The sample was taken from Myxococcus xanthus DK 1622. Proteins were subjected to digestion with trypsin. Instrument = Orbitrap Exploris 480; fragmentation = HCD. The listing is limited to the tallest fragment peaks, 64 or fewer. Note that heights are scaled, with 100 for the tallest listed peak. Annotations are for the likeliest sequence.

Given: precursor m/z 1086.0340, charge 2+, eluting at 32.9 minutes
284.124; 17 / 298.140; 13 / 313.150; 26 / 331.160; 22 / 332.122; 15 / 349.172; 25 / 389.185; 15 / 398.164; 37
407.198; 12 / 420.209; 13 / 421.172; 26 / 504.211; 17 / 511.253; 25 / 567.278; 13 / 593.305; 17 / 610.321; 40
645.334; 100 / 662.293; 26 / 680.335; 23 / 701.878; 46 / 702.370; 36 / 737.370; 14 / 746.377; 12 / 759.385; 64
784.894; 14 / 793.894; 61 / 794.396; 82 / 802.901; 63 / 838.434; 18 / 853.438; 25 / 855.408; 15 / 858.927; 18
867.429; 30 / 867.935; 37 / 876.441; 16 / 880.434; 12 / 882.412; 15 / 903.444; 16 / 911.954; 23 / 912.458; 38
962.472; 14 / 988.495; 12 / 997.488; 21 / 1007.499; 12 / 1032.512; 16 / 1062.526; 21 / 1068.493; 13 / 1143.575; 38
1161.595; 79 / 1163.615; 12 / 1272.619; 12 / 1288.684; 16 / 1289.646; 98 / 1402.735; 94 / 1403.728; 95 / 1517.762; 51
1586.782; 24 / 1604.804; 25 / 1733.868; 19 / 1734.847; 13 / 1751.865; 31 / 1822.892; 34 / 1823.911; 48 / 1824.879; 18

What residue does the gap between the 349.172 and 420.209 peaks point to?
gap=71.037; residue=alanine (A); residue mass=71.037

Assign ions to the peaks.
y4: 349.172
y5 +A: 420.209
y6 +F: 567.278
y9 +IDS: 882.412
b4: 398.164
b5 +L: 511.253
b6 +V: 610.321
b8 +ID: 838.434
b10 +HS: 1062.526
b11 +V: 1161.595
b12 +Q: 1289.646
b12^2+: 645.334
b13 +I: 1402.735
b13^2+: 701.878
b14 +D: 1517.762
b14^2+: 759.385
b15 +S: 1604.804
b15^2+: 802.901
b16 +F: 1751.865
b16^2+: 876.441
b17 +A: 1822.892
b17^2+: 911.954
b18^2+ +T: 962.472
y4-18: 331.160
b11-18: 1143.575
b12-17: 1272.619
b15-18: 1586.782
b15-18^2+: 793.894
b15-17^2+: 794.396
b16-18: 1733.868
b16-17: 1734.847
b16-18^2+: 867.429
b16-17^2+: 867.935
b17-17^2+: 903.444
b19-17^2+: 997.488
b20-18^2+: 1032.512
internal-PAD: 284.124
internal-DSFA: 421.172
b17^2+ M+1: 912.458
b13 M+1: 1403.728

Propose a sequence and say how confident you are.
NPADLVIDHSVQIDSFATSAA (almost certain, 99%)

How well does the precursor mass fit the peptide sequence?
Theoretical m/z = 1086.0344, thus error = -0.4 ppm.

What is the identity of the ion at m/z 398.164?
The ion observed at m/z 398.164 is b4. It represents the first 4 residues (NPAD), charge 1+.

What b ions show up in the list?
b4, b5, b6, b8, b10, b11, b12, b13, b14, b15, b16, b17 and b18.